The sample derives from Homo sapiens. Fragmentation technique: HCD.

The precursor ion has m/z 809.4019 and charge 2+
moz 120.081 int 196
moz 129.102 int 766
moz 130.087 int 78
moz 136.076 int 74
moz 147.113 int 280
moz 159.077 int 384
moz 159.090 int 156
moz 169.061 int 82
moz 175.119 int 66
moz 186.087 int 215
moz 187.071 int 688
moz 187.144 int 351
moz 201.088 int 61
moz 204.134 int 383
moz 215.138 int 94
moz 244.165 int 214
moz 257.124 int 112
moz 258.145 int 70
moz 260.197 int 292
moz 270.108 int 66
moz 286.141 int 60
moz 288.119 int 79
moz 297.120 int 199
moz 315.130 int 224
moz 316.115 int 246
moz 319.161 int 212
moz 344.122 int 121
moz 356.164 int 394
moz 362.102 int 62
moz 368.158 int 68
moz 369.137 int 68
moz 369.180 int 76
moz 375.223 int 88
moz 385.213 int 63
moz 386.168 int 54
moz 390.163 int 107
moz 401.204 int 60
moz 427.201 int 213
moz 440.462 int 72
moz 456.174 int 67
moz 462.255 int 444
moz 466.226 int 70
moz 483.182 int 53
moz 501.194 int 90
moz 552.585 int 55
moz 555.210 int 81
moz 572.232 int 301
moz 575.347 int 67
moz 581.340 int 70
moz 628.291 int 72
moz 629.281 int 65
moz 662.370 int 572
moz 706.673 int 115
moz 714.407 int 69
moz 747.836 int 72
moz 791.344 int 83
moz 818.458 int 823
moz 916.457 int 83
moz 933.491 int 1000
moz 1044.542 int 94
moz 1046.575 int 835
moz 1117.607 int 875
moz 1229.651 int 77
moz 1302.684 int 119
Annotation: y1+ +K 147.113, y2+ +L 260.197, y3+ +D 375.223, y4+ +S 462.255, y5+ +I 575.347, y6+ +S 662.370, y8+ +GV 818.458, y9+ +D 933.491, y10+ +L 1046.575, y11+ +A 1117.607, y13+ +GQ 1302.684, b2+ +DA 187.071, b3+ +E 316.115, b5+ +GQ 501.194, b6+ +A 572.232, y1-H2O+ 129.102, y1-NH3+ 130.087, y9-NH3+ 916.457, b2-H2O+ 169.061, b5-H2O+ 483.182, b6-NH3+ 555.210, a2+ 159.077, a3+ 288.119, int. GQ 186.087, int. AE 201.088, int. GQA 257.124, int. LDG 286.141, int. EGQ-H2O 297.120, int. EGQ 315.130, int. AEGQ 386.168
Interpretation: DAEGQALDGVSISDLK
ID confidence: confident
Next best: n/a
Modified residues: none; Theoretical neutral mass: 1616.7893 Da; Mass error: -0.1 ppm; Intensity explained: 69%; Backbone bonds with an ion: 12 of 15; Source protein: Replication protein A 70 kDa DNA-binding subunit (RPA1, P27694)